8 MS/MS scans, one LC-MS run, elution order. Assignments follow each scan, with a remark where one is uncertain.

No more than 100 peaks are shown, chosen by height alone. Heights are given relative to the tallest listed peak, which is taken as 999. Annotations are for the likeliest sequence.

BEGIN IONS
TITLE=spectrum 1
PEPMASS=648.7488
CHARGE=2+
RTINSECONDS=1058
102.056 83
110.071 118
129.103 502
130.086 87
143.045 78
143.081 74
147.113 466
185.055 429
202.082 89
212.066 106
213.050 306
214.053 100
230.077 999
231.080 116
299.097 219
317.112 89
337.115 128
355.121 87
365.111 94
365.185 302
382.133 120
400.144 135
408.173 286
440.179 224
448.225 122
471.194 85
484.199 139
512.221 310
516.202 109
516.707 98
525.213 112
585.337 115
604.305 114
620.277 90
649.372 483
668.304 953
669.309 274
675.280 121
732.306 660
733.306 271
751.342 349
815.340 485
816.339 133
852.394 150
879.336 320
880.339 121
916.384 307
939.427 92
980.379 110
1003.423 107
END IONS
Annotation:
129.103: y1-H2O
130.086: y1-NH3
147.113: y1
202.082: a2
212.066: b2-H2O
213.050: b2-NH3
214.053: b2-NH3 13C
230.077: b2
231.080: b2 13C
299.097: b3-H2O
317.112: b3
400.144: b4-H2O
408.173: y7-CH4SO++
440.179: y7++
512.221: y4
525.213: y9-H2O++
675.280: y5
732.306: y6
733.306: y6 13C
815.340: y7-CH4SO
816.339: y7-CH4SO 13C
879.336: y7
880.339: y7 13C
916.384: y8-CH4SO
980.379: y8
1003.423: y9-CH4SO
ID: DNSTM[+15.9949]GYM[+31.9898]MAK (prob. 0.55) or DNSTM[+15.9949]GYMM[+31.9898]AK (prob. 0.35)

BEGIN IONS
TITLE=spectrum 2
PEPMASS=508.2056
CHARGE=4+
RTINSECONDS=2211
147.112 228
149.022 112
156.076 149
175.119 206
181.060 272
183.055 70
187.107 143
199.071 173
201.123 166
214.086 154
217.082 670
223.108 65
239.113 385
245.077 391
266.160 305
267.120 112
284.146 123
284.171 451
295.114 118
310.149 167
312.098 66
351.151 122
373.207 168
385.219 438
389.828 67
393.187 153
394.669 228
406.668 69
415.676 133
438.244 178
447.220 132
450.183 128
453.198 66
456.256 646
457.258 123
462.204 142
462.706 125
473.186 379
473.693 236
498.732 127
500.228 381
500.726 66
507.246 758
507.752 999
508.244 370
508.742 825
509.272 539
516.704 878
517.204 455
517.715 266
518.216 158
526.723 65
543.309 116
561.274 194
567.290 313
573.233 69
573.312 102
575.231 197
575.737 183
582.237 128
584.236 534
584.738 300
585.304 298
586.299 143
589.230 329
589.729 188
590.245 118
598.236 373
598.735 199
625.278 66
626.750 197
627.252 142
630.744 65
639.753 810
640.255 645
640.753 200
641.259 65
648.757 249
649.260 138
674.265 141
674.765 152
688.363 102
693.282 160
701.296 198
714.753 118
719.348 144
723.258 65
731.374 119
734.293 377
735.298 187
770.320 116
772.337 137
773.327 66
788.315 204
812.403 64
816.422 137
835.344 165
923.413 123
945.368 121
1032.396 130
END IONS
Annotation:
147.112: y1
217.082: a2
239.113: TH internal
245.077: b2
266.160: y2-H2O
284.146: y5-H2O++
284.171: y2
310.149: ATH internal
385.219: y3
406.668: b6-H2O++
415.676: b6++
438.244: y4-H2O
456.256: y4
457.258: y4 13C
473.186: b7++
473.693: b7++ 13C
516.704: b8++
517.204: b8++ 13C
567.290: y5-H2O
585.304: y5
589.230: b9-H2O++
589.729: b9-H2O++ 13C
598.236: b9++
598.735: b9++ 13C
639.753: b10-H2O++
640.255: b10-H2O++ 13C
640.753: b10-H2O++ 13C2
641.259: b10-H2O++ 13C3
648.757: b10++
649.260: b10++ 13C
693.282: b5
714.753: b11-NH3++
723.258: b11++
734.293: y6
735.298: y6 13C
835.344: y7
945.368: b7
1032.396: b8
ID: DEYERHN[+0.9840]SYTC[+45.9877]EATHK (prob. 0.98)
Modifications: deamidation on N7 and methylthio (MMTS) blocking on C11
Cleavages seen: 12 of 15

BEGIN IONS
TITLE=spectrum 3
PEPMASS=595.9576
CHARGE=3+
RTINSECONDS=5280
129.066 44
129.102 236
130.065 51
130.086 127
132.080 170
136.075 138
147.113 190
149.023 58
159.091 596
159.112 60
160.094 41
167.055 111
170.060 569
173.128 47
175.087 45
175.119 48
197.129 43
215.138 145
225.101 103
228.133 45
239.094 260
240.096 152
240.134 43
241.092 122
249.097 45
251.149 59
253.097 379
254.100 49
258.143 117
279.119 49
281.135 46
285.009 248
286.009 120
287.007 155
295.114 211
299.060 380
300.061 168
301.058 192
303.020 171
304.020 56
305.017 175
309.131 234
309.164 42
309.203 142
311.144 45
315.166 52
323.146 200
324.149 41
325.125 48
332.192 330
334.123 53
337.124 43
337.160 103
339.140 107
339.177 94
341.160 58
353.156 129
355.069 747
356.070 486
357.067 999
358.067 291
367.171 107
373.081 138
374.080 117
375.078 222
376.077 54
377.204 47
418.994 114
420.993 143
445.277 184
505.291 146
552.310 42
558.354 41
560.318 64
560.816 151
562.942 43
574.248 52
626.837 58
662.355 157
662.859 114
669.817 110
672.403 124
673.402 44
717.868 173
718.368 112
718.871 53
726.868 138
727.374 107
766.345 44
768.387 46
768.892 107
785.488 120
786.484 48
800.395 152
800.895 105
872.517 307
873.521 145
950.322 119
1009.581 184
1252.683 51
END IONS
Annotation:
129.102: y1-H2O
130.086: y1-NH3
147.113: y1
159.091: Imm-W
160.094: Imm-W 13C
258.143: y2-NH3
315.166: y3-NH3
332.192: y3
334.123: b2
353.156: QHS internal
445.277: y4
505.291: y9++
558.354: y5
560.318: y10-H2O++
560.816: y10-NH3++
626.837: y11++
662.355: y12++
662.859: y12++ 13C
672.403: y6
673.402: y6 13C
717.868: y13-H2O++
718.368: y13-H2O++ 13C
718.871: y13-H2O++ 13C2
726.868: y13++
727.374: y13++ 13C
785.488: y7
800.395: y14++
800.895: y14++ 13C
872.517: y8
873.521: y8 13C
1009.581: y9
1252.683: y11
ID: WM[+15.9949]EAN[+0.9840]QHSLNILGQK (prob. 0.80) or WM[+15.9949]EANQ[+0.9840]HSLNILGQK (prob. 0.15)
Protein match: RNA-binding protein 10 (RBM10, P98175)
Organism: Homo sapiens

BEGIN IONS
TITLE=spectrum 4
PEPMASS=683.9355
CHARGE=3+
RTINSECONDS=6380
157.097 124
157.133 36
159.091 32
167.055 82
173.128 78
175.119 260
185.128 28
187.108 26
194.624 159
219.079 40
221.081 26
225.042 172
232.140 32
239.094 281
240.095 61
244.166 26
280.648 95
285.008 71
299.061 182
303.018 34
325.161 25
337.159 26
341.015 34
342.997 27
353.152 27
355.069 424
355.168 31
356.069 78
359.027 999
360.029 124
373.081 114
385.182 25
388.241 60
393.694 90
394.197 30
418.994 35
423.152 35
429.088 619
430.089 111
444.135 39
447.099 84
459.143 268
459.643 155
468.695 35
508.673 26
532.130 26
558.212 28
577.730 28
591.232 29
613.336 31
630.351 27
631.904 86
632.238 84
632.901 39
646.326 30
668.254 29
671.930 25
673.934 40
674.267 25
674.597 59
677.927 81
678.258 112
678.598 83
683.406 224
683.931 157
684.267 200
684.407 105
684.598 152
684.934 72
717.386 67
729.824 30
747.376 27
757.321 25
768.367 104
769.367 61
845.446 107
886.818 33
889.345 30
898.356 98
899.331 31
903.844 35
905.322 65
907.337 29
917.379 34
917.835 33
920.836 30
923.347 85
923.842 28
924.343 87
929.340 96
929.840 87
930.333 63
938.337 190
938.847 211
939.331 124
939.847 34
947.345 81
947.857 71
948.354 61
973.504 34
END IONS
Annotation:
157.097: b2
175.119: y1
194.624: y3++
280.648: y5++
385.182: y7-NH3++
388.241: y3
393.694: y7++
394.197: y7++ 13C
631.904: y17+++
632.238: y17+++ 13C
677.927: prec-H2O+++
678.258: prec-NH3+++
678.598: prec-NH3+++ 13C
683.931: prec+++
684.267: prec+++ 13C
684.598: prec+++ 13C2
684.934: prec+++ 13C3
757.321: y13++
768.367: y7-H2O
769.367: y7-H2O 13C
903.844: y16++
917.379: y8-H2O
929.340: b18-H2O++
929.840: b18-H2O++ 13C
938.337: b18++
938.847: b18++ 13C
947.345: y17++
ID: GVSGSC[+45.9877]NIDVVC[+45.9877]PEGDGRR plus a calcium ion in place of two protons (+37.947 Da), site not determined (prob. 0.40) or anything else (prob. 0.60)

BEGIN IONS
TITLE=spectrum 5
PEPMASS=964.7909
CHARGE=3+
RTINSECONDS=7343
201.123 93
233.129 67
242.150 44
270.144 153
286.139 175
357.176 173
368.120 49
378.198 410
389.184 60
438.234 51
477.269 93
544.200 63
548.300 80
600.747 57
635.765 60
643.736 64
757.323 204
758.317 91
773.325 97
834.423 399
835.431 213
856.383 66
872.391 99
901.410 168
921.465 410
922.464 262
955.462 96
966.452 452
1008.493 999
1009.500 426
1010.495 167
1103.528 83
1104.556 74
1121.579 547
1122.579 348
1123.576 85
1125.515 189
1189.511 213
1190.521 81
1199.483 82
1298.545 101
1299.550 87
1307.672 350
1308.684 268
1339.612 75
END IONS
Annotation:
201.123: TV internal
368.120: HDD internal
378.198: y4
477.269: y5
548.300: y6
834.423: y9
835.431: y9 13C
921.465: y10
922.464: y10 13C
1008.493: y11
1009.500: y11 13C
1010.495: y11 13C2
1104.556: y12-NH3
1121.579: y12
1122.579: y12 13C
1123.576: y12 13C2
1307.672: y14
1308.684: y14 13C
ID: FC[+45.9877]KYEHDDIVSTVSVLSSGTQAVSGSK selected as M+2 (prob. 0.90)
Modifications: methylthio (MMTS) blocking on C2
Cleavages seen: 8 of 26
Protein match: Methylosome protein WDR77 (WDR77, Q9BQA1)
Organism: Homo sapiens

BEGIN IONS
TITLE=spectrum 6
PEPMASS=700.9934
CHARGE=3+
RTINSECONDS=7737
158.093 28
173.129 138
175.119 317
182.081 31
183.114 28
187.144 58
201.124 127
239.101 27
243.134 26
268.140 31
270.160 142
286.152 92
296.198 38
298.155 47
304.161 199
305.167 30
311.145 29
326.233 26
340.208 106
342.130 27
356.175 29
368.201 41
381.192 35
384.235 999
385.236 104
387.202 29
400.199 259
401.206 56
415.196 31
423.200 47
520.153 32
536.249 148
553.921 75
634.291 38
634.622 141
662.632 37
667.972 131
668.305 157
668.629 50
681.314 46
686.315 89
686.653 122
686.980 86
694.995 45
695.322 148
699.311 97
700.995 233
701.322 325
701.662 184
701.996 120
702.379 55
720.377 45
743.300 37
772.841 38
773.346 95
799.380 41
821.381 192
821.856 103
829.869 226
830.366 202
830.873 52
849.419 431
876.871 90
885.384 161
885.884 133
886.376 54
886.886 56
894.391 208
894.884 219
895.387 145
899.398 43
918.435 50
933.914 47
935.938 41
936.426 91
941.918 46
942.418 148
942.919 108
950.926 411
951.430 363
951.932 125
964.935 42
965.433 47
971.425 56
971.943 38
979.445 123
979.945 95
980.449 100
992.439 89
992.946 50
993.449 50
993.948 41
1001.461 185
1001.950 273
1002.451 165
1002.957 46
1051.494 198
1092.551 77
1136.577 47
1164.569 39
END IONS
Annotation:
158.093: y1-NH3
173.129: a2
175.119: y1
183.114: b2-H2O
201.124: b2
243.134: LE internal
286.152: y2-H2O
296.198: b3-H2O
304.161: y2
305.167: y2 13C
634.291: y15+++
667.972: y16+++
668.305: y16+++ 13C
694.995: prec-H2O+++
695.322: prec-NH3+++
699.311: y11++
700.995: prec+++
772.841: y12++
829.869: y13++
830.366: y13++ 13C
830.873: y13++ 13C2
849.419: b7-H2O
885.384: y14-H2O++
885.884: y14-H2O++ 13C
894.391: y14++
899.398: b15++
941.918: y15-H2O++
942.418: y15-NH3++
942.919: y15-NH3++ 13C
950.926: y15++
951.430: y15++ 13C
951.932: y15++ 13C2
992.439: y16-H2O++
992.946: y16-H2O++ 13C
993.449: y16-H2O++ 13C2
993.948: y16-H2O++ 13C3
1001.461: y16++
1051.494: b9-NH3
1164.569: b10-NH3
ID: VTLENFYSNLIAQHEER and a calcium ion in place of two protons (+37.947 Da), position not fixed by the fragments (prob. 0.90)
Protein match: Serine/threonine-protein kinase 38 (STK38, Q15208)
Organism: Homo sapiens

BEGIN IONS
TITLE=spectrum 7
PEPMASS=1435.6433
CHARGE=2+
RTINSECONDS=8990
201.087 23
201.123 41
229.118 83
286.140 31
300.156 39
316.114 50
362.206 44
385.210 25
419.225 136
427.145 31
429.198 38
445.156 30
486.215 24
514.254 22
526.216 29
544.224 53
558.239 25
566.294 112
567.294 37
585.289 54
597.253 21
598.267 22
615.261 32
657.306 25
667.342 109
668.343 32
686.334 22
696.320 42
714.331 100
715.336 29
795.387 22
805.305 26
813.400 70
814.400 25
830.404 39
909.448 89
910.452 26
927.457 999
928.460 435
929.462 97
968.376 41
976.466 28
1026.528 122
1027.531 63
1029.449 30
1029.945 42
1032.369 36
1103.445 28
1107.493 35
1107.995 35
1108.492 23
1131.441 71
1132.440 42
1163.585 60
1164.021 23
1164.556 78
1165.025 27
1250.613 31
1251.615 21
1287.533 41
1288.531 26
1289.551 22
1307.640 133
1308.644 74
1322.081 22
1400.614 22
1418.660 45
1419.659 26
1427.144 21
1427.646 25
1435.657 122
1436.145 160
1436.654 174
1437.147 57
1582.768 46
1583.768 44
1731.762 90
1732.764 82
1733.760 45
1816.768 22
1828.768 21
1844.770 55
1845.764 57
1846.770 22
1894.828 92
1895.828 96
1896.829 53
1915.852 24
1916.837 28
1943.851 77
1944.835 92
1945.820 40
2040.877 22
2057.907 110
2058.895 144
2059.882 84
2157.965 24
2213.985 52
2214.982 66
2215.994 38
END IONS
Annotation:
201.087: EA internal
201.123: a2
229.118: b2
300.156: b3
316.114: AED internal
362.206: y4
419.225: y5
429.198: b4
445.156: EAED internal
526.216: b5-H2O
544.224: b5
566.294: y6
567.294: y6 13C
667.342: y7
668.343: y7 13C
830.404: y8
909.448: y9-H2O
910.452: y9-H2O 13C
927.457: y9
928.460: y9 13C
929.462: y9 13C2
1107.493: b10-H2O
1108.492: b10-H2O 13C
1427.144: prec-NH3++
1427.646: prec-NH3++ 13C
1435.657: prec++
1915.852: a17
1943.851: b17
2040.877: b18
ID: VEAEDVGVYYC[+45.9877]AN[+0.9840]LQELPYTFGGGTK (prob. 0.70) or VEAEDVGVYYC[+45.9877]ANLQ[+0.9840]ELPYTFGGGTK (prob. 0.25)

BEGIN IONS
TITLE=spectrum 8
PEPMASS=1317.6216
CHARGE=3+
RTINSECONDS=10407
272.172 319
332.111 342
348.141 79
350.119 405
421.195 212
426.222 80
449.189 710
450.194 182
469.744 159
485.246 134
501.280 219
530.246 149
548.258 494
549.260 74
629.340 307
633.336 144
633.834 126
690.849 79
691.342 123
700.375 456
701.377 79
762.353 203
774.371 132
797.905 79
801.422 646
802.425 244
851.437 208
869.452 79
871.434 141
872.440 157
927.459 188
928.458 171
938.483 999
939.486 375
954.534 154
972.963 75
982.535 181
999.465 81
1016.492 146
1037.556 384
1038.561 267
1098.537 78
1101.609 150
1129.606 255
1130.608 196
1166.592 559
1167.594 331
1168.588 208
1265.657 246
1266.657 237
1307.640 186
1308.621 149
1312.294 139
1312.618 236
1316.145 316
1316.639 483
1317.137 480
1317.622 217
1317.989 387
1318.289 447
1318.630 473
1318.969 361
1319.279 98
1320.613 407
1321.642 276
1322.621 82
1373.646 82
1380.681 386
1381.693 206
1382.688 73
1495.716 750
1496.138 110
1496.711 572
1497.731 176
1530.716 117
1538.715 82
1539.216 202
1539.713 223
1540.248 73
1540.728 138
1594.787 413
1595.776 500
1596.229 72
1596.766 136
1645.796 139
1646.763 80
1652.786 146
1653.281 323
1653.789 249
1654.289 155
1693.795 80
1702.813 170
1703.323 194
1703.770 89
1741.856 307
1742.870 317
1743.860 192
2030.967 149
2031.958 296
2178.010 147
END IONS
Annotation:
272.172: y2
332.111: b3-H2O
348.141: C[+45.9877]VV internal
350.119: b3
421.195: a4
449.189: b4
450.194: b4 13C
469.744: y8++
501.280: y4
530.246: b5-H2O
548.258: b5
549.260: b5 13C
629.340: y5
633.336: y11++
633.834: y11++ 13C
690.849: y12++
700.375: y6
701.377: y6 13C
762.353: b7
797.905: y14++
801.422: y7
802.425: y7 13C
871.434: y15++
938.483: y8
939.486: y8 13C
1037.556: y9
1038.561: y9 13C
1166.592: y10
1167.594: y10 13C
1168.588: y10 13C2
1265.657: y11
1266.657: y11 13C
1317.622: prec+++
1320.613: b12
1373.646: y23++
1380.681: y12
1381.693: y12 13C
1382.688: y12 13C2
1495.716: y13
1496.711: y13 13C
1538.715: y26++
1539.216: y26++ 13C
1539.713: y26++ 13C2
1594.787: y14
1645.796: b15
1652.786: y28++
1653.281: b29-NH3++
1653.789: b29-NH3++ 13C
1654.289: b29-NH3++ 13C2
1693.795: y29-NH3++
1741.856: y15
1742.870: y15 13C
1743.860: y15 13C2
2030.967: y17
2031.958: y17 13C
2178.010: y18
ID: VTC[+45.9877]VVVDISKDDPEVQFSW[+15.9949]FVDDVEVHTAQTQPR (prob. 0.75) or anything else (prob. 0.25)

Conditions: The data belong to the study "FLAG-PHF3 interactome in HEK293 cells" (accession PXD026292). Species of origin: Homo sapiens. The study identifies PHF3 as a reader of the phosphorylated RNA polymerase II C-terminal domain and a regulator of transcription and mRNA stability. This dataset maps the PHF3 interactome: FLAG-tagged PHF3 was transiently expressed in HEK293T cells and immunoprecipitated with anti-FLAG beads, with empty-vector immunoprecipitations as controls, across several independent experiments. Sample details: strain: HEK293T; material: cells (anti-FLAG immunoprecipitate); treatment: empty vector control; time: 48 h after transfection; extract: glycine eluate, trypsin digest. For digestion, trypsin was used. Acquisition details: instrument Q Exactive, fragmentation HCD.